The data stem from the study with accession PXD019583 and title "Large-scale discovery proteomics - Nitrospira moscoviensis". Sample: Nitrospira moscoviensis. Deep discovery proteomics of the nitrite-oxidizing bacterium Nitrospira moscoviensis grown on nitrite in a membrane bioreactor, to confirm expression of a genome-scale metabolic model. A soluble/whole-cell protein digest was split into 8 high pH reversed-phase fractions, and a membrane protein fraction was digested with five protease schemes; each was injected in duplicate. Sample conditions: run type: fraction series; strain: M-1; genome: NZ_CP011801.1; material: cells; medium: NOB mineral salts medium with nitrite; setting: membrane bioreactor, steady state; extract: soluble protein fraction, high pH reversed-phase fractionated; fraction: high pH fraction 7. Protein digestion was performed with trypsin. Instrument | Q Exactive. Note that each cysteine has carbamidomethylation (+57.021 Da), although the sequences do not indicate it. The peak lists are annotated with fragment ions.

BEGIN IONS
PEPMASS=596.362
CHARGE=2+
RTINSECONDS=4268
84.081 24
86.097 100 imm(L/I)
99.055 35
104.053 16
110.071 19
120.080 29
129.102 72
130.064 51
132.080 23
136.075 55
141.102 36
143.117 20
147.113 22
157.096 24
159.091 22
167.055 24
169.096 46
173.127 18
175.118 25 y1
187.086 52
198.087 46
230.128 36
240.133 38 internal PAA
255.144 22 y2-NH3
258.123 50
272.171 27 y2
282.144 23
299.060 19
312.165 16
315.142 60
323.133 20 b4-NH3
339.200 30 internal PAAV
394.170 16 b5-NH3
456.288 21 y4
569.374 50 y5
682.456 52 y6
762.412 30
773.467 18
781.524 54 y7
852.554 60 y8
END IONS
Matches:
- GNPAAVILALPR - 99%
Modifications: none; Chemical formula: C54H94N16O14; Theoretical neutral mass: 1190.7135 Da; Explained intensity: 37%; Backbone bonds with an ion: 7 of 11; Protein: Putative Phosphoribosyltransferase (NITMOv2_3934, A0A0K2GHH7); Precursor neutral mass: 1190.709 Da; Order not shown by the fragments: G1-A4, A9-L10